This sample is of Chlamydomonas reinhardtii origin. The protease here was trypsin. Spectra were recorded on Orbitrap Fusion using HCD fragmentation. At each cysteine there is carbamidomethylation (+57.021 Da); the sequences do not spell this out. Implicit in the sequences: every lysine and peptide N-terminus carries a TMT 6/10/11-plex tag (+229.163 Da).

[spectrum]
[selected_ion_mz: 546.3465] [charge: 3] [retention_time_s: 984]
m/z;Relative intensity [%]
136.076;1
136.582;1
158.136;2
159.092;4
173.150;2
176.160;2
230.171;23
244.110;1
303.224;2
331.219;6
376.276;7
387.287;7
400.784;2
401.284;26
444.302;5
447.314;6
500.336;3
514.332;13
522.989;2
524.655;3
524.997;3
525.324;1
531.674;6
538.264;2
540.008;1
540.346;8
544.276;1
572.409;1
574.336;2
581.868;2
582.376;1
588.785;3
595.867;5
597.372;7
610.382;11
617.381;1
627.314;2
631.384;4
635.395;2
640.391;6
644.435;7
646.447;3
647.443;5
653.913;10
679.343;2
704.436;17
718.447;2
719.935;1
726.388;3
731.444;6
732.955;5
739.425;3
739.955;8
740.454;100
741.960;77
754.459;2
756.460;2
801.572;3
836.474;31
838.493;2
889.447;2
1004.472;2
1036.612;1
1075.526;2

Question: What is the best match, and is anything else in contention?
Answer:
#1 TLKPEYAK [high]

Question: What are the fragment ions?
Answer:
- immonium Y, 136.076
- whole tag, 230.171
- a1+, 303.224
- b1+, 331.219
- y1+, 376.276
- b3++, 401.284
- b2+, 444.302
- y2+, 447.314
- b5++, 514.332
- precursor-H2O+++, 540.346
- b6++, 595.867
- y6++, 597.372
- y3+, 610.382
- b7++, 631.384
- y7++, 653.913
- y4+, 739.425
- b3+, 801.572
- y5+, 836.474

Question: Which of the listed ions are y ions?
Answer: y1, y2, y3, y4, y5, y6 and y7.

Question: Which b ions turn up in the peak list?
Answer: b1, b2, b3, b5, b6 and b7.